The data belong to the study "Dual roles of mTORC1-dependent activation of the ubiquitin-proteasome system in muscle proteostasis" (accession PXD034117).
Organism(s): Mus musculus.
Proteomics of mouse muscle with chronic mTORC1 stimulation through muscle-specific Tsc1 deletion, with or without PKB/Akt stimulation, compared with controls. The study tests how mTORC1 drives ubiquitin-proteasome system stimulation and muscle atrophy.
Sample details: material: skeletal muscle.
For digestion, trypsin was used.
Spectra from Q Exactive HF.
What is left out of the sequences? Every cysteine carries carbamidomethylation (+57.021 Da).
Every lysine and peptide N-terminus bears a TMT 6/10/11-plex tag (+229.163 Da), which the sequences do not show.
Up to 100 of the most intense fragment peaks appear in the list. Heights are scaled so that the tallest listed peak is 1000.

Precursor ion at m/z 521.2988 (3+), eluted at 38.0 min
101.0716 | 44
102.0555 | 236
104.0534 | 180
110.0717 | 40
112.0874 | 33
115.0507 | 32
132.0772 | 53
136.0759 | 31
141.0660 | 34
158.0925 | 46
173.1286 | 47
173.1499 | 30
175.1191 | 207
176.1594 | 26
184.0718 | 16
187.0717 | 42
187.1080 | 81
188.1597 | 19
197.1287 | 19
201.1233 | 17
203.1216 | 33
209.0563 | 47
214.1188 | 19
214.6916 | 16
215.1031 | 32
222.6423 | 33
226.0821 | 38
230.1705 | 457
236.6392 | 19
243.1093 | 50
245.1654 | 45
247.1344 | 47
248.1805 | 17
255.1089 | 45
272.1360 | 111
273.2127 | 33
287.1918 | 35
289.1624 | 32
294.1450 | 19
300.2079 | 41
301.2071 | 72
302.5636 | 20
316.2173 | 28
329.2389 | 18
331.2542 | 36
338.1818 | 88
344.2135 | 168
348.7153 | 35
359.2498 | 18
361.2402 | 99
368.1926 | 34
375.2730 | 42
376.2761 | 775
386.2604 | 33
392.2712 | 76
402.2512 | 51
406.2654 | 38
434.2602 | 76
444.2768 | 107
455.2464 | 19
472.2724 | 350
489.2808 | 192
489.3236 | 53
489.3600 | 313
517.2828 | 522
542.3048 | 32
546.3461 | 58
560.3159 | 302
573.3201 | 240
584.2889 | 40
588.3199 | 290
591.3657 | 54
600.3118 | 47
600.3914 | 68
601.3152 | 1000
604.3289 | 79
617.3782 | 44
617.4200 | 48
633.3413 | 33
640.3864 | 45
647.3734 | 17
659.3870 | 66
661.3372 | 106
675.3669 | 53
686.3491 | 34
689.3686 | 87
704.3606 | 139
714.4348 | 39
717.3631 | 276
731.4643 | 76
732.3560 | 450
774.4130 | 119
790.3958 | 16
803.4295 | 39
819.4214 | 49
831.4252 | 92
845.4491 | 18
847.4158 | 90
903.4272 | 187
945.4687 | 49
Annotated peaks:
376.2761,y1+
489.3600,y2+
617.4200,y3+
731.4643,y4+
344.2135,b1+
472.2724,b2+
601.3152,b3+
732.3560,b4+
831.4252,b5+
945.4687,b6+
359.2498,y1-NH3+
600.3914,y3-NH3+
714.4348,y4-NH3+
455.2464,b2-NH3+
584.2889,b3-NH3+
316.2173,a1+
444.2768,a2+
573.3201,a3+
704.3606,a4+
803.4295,a5+
214.1188,int(VN)
243.1093,int(NQ)
101.0716,Imm-Q
102.0555,Imm-E
104.0534,Imm-M
230.1705,cleaved tag
Match: NQEMVNQIK
Match confidence: 99%
Modified residues: only the fixed ones
Precursor mass error: +2.9 ppm
Share of listed intensity explained: 50%
Backbone bonds with an ion: 8 of 8
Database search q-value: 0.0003
Measured neutral mass: 1560.875 Da
Residues whose order the peaks leave open: none
Likely co-fragmented peptide: ATDAEADVASLNR, 3+, precursor 521.27. Ions: y1+ 175.1191, y2+ 289.1624, y4+ 489.2808, b3+ 517.2828, y5+ 560.3159, b4+ 588.3199, y6+ 659.3870, b5+ 717.3631, y7+ 774.4130, y8+ 845.4491, b7+ 903.4272